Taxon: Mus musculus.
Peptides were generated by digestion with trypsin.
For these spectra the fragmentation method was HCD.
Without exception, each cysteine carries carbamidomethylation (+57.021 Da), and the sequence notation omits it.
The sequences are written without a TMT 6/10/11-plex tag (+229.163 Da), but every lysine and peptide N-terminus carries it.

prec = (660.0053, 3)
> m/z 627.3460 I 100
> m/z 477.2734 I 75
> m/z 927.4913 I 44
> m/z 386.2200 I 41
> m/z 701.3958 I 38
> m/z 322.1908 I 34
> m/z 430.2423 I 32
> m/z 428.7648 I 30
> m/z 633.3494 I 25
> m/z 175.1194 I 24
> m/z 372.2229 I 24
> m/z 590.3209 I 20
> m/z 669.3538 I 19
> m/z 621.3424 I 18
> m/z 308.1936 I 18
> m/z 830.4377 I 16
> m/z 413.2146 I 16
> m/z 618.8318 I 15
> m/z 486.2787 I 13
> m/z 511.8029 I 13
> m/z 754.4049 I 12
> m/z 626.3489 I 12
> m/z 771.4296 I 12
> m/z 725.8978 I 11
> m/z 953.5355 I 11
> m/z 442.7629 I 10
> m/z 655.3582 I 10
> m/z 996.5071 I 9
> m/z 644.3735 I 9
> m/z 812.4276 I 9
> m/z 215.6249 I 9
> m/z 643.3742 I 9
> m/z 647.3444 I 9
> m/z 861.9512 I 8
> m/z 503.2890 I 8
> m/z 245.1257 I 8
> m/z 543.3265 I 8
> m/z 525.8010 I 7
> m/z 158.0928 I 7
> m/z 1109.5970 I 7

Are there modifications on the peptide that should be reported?
Yes, record phosphorylation on S6.

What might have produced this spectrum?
{"RQEQLS(+79.97)PEGTLPASR": "99%"}

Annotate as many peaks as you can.
158.09 [y1-NH3]; 175.12 [y1]; 215.62 [y4^2+]; 245.13 [y2-NH3]; 322.19 [b3^2+]; 386.22 [b4^2+]; 413.21 [y4-NH3]; 430.24 [y4]; 442.76 [b5^2+]; 477.27 [b6-H3PO4^2+]; 525.80 [b7-H3PO4^2+]; 543.33 [y5]; 590.32 [b8-H3PO4^2+]; 618.83 [b9-H3PO4^2+]; 626.35 [b3-NH3]; 627.35 [parent-H3PO4^3+]; 643.37 [b3]; 644.37 [y6]; 669.35 [b10-H3PO4^2+]; 701.40 [y7]; 725.90 [b11-H3PO4^2+]; 754.40 [b4-NH3]; 771.43 [b4]; 812.43 [y8-H2O]; 830.44 [y8]; 927.49 [y9]; 953.54 [b6-H3PO4]; 996.51 [y10-H3PO4]; 1109.60 [y11-H3PO4]

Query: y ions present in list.
y1, y4, y5, y6, y7, y8 and y9.

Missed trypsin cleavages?
It contains 1, located after R1.